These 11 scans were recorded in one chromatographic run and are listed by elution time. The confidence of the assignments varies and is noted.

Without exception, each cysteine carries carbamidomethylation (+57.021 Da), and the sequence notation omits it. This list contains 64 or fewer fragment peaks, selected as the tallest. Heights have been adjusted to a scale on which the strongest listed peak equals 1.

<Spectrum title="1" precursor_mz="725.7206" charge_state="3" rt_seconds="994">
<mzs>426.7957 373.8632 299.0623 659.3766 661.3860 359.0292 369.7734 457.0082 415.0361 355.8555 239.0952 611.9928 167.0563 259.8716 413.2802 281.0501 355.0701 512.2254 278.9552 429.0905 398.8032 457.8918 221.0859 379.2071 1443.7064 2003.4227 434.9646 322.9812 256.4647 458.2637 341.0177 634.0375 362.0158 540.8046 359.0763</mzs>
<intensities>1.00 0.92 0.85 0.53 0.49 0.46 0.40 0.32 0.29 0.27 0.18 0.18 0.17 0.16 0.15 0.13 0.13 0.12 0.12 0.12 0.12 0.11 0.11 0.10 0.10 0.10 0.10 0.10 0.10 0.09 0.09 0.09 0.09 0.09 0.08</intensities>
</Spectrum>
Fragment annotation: none
Top hit: no peptide assigned

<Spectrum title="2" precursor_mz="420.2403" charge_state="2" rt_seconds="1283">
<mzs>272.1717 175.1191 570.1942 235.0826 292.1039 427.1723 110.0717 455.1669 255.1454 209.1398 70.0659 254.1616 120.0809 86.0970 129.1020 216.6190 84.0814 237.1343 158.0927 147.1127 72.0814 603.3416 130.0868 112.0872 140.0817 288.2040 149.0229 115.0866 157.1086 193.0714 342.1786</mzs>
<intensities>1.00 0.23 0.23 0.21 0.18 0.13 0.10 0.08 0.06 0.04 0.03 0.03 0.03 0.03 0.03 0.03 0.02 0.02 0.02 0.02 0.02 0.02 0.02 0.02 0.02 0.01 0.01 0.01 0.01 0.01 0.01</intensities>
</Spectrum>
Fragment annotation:
imm. V: 72.0814
imm. L/I: 86.0970
imm. H: 110.0717
imm. R-NH3: 112.0872
y1-H2O: 157.1086
y1-NH3: 158.0927
y1: 175.1191
a2: 209.1398
b2: 237.1343
y2: 288.2040
y5: 603.3416
Top hit: HVVSEIR (0.25)

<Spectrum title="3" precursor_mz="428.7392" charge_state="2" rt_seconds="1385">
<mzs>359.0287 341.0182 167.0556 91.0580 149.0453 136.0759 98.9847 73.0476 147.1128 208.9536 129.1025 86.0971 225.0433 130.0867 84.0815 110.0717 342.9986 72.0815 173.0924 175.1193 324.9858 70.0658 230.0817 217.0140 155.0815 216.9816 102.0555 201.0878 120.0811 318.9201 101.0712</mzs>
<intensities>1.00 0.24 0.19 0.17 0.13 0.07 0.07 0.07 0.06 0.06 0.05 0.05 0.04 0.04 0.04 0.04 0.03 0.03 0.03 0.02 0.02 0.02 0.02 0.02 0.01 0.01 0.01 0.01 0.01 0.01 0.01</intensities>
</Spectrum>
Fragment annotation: none
Top hit: no confident match

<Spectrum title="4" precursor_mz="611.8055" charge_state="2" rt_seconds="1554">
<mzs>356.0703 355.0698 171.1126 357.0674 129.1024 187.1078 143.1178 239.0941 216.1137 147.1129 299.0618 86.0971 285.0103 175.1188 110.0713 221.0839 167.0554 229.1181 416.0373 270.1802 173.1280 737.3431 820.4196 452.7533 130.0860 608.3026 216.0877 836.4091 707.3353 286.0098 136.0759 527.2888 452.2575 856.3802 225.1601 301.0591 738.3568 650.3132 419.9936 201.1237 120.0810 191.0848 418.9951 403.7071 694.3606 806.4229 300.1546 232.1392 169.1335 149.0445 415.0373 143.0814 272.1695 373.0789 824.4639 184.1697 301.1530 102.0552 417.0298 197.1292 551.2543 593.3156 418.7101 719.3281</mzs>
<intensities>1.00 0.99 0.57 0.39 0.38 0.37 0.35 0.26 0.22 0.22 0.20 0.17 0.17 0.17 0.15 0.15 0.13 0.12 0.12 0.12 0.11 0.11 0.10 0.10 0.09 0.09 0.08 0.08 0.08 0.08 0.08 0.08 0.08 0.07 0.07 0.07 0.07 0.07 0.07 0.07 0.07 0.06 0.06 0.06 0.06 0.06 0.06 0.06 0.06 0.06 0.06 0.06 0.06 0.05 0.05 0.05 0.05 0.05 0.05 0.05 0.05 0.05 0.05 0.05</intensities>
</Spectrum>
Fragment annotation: none
Top hit: not identified

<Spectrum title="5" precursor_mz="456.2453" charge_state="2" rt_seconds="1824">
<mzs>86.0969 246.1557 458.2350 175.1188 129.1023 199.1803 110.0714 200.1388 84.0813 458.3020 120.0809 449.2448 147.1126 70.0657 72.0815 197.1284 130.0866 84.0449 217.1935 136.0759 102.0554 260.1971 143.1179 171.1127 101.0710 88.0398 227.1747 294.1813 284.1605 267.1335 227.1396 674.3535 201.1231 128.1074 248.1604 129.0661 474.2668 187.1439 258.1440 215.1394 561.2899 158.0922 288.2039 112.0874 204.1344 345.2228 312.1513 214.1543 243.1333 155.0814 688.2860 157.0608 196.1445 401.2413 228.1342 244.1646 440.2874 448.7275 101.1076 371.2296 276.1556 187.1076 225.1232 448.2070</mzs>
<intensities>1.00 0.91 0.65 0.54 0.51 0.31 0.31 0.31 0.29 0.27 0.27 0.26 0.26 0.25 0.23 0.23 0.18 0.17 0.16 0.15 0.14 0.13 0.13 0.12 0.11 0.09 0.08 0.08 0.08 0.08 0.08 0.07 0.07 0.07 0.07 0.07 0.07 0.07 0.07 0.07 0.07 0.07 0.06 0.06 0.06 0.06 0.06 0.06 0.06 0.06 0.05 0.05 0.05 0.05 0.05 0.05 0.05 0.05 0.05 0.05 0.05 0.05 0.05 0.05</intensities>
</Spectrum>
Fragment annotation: none
Top hit: unknown

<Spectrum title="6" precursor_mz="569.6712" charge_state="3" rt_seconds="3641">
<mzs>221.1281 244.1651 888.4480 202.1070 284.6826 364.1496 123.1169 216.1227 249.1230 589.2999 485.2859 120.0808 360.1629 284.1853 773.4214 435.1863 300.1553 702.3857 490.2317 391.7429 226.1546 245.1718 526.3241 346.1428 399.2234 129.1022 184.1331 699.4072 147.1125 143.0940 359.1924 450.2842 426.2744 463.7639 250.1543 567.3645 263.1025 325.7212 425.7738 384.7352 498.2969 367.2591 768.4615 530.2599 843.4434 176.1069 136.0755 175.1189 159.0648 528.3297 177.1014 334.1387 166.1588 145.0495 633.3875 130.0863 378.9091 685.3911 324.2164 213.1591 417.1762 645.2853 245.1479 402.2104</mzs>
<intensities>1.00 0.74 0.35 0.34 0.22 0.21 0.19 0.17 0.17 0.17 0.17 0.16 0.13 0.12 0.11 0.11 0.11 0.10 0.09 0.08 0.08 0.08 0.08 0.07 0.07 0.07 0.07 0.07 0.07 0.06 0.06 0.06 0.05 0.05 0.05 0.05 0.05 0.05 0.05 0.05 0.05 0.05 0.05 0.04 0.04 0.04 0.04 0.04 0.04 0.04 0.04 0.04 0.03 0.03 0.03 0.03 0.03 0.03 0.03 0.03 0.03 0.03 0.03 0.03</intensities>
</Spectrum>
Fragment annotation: none
Top hit: no peptide assigned
A peptide near this m/z would explain some peaks: TFDAIVMDPK/2 at m/z 568.79, with y1 147.1125, y2 244.1651, b2 249.1230, y3 359.1924, b3 364.1496, b4 435.1863, y4 490.2317, y5 589.2999, y6 702.3857, y7 773.4214, y8 888.4480

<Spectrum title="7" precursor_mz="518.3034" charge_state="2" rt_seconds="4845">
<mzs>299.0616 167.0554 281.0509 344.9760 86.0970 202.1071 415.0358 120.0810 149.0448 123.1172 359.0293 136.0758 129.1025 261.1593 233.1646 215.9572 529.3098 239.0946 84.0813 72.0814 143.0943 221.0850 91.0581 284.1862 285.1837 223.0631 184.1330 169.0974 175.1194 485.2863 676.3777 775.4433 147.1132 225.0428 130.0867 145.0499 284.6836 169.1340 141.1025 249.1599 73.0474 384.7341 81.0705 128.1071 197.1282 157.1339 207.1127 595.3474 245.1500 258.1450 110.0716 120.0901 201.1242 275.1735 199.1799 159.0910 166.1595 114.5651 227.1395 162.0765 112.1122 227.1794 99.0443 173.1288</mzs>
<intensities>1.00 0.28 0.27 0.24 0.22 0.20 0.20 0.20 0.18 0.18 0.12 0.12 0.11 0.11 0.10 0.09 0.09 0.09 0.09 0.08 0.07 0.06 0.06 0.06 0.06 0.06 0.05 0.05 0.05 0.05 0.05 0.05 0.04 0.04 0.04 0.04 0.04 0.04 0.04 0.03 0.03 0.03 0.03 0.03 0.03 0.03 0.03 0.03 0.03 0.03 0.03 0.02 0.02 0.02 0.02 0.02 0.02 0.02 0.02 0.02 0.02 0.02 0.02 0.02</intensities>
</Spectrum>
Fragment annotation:
imm. V: 72.0814
imm. L/I: 86.0970
imm. F: 120.0810
y1: 175.1194
a2: 233.1646
b2: 261.1593
y5: 529.3098
y6: 676.3777
y7: 775.4433
Top hit: FLVFPSLGR (0.65)

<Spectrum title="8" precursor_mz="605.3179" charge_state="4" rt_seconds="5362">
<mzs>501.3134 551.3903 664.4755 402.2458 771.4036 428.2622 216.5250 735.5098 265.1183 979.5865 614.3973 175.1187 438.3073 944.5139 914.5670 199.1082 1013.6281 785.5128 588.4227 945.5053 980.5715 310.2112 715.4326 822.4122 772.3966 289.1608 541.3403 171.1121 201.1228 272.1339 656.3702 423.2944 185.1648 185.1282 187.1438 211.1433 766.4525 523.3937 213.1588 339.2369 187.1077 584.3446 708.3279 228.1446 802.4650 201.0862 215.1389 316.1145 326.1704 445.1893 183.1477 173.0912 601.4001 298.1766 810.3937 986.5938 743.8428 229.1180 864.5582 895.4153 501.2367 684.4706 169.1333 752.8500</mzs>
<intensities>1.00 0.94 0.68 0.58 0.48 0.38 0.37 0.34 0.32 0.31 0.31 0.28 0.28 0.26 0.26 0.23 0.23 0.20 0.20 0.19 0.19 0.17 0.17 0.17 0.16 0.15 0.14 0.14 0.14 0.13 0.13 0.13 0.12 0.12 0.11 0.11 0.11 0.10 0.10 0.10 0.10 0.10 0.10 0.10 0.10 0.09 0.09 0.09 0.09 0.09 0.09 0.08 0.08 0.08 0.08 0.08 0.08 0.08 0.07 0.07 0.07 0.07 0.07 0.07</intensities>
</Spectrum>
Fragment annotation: none
Top hit: unassigned

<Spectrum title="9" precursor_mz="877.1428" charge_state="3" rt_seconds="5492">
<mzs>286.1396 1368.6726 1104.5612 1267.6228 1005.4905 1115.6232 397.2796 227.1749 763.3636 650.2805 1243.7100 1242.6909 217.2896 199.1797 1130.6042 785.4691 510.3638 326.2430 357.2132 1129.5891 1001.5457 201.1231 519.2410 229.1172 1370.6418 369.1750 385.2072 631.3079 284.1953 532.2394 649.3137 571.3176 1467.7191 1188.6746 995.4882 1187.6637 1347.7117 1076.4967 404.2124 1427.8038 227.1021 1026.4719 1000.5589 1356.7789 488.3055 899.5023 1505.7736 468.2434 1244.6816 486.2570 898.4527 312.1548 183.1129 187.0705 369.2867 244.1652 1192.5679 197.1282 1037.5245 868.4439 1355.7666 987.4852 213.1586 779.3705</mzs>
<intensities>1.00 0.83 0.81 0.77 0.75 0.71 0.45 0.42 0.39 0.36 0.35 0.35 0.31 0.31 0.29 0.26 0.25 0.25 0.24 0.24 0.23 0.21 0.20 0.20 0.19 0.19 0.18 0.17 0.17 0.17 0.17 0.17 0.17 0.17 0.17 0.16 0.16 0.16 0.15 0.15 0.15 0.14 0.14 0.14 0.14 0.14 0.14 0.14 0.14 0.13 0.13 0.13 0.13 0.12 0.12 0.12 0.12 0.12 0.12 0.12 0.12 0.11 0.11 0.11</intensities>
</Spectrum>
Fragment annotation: none
Top hit: no reliable match
A peptide near this m/z would explain some peaks: VGEVTYVELLMDAEGK/2 at m/z 876.94, with b3 286.1396, b4 385.2072, y4 404.2124, b5 486.2570, y5 519.2410, y6 650.2805, y7 763.3636, y9 1005.4905, y10 1104.5612, y11 1267.6228, y12 1368.6726

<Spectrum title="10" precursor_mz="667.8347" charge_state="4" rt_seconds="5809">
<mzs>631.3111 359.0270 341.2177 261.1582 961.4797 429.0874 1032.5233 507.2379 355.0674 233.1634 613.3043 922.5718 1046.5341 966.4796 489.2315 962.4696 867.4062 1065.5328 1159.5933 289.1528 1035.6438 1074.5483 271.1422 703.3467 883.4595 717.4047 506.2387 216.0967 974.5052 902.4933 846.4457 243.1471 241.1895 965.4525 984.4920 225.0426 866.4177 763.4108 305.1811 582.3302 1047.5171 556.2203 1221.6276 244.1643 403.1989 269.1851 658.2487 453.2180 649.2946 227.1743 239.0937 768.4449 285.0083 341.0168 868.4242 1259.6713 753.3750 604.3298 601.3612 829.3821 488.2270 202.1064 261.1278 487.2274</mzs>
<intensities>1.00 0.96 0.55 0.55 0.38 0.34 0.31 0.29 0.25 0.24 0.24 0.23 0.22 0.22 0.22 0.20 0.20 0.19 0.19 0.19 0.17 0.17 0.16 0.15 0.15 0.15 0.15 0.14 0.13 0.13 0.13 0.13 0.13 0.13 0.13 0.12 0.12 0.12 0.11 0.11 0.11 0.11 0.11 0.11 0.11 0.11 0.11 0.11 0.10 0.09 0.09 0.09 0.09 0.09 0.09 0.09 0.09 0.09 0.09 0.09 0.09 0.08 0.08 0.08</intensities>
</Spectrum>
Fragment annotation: none
Top hit: unknown

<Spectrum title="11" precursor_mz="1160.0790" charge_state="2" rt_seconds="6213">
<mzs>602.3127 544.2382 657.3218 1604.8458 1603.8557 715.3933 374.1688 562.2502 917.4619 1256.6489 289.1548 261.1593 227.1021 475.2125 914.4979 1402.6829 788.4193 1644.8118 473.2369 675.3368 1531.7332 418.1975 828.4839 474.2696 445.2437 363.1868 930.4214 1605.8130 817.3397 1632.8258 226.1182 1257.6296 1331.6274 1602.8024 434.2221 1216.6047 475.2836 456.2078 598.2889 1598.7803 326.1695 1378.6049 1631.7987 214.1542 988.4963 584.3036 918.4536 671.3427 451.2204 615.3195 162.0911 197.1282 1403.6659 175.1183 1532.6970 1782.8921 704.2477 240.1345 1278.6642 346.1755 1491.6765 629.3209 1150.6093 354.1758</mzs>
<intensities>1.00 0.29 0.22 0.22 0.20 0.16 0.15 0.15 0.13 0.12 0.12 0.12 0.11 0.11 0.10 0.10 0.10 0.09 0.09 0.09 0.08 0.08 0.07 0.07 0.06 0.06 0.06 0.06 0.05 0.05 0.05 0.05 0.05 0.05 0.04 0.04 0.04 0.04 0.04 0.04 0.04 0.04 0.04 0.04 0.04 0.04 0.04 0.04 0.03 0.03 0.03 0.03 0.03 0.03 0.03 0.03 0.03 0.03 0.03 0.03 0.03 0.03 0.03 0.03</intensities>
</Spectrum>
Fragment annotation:
y1: 175.1183
y10: 1256.6489
y13: 1598.7803
b14: 1644.8118
y15: 1782.8921
Top hit: NFFQALDNLPNLQELNICR (0.35)

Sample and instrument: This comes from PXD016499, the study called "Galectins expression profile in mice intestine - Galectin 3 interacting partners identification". Sample origin: Mus musculus. Sample conditions: strain: C57BL/6; material: jejunum enterocytes. Enzymatic digestion was performed using trypsin. MS/MS fragmentation: HCD.